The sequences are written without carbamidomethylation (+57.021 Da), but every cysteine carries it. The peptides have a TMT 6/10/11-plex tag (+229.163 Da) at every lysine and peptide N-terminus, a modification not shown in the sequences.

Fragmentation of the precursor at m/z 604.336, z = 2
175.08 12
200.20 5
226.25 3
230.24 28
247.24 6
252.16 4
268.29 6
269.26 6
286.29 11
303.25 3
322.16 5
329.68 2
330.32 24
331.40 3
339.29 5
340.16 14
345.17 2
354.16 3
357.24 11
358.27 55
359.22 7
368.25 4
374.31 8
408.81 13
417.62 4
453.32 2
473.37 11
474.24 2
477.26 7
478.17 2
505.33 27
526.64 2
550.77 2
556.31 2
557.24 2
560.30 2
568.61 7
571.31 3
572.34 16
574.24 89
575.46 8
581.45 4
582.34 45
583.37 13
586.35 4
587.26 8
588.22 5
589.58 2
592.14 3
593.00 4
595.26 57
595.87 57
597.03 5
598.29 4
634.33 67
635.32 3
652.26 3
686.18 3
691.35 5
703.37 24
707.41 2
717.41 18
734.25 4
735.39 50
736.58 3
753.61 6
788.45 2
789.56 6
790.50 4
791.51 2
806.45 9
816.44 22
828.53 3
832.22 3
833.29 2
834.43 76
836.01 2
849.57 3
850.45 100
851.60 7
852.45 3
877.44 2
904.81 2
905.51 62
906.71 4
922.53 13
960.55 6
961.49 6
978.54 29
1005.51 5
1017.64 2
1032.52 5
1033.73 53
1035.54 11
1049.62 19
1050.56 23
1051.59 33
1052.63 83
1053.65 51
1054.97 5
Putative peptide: QFETVAQR (confident)
Modified residues: only the fixed ones
Formula: C50[13C]4H87N14[15N]O16
Share of listed intensity explained: 51%
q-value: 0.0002
Source protein: Structural maintenance of chromosomes protein (PAPYR_1950, A0ABQ8UV10)
Position in protein: 417-424
Taxon: Paratrimastix pyriformis
Stretches of unproven order: none
Identified fragments: y1 175.08 | y2 303.25 | a1 330.32 | y3-NH3 357.24 | b1 358.27 | b1 iso1 359.22 | y3 374.31 | y4 473.37 | y4 iso1 474.24 | a2 477.26 | b2 505.33 | y5-H2O 556.31 | y5 574.24 | prec-H2O^2 595.26 | b3 634.33 | b3 iso1 635.32 | y6 703.37 | a4 707.41 | b4-H2O 717.41 | b4 735.39 | b4 iso1 736.58 | a5 806.45 | b5-H2O 816.44 | b5 834.43 | y7 850.45 | y7 iso1 851.60 | b6 905.51 | b6 iso1 906.71

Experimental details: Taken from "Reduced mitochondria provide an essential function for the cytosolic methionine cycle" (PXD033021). Material from Paratrimastix pyriformis was analysed. Recorded for this sample: material: cells; tmt channels: differential centrifugation subcellular fractions (LOPIT). Proteolysis was carried out with trypsin. Setup: Orbitrap Fusion, CID. Fragment tolerance: 0.5 m/z.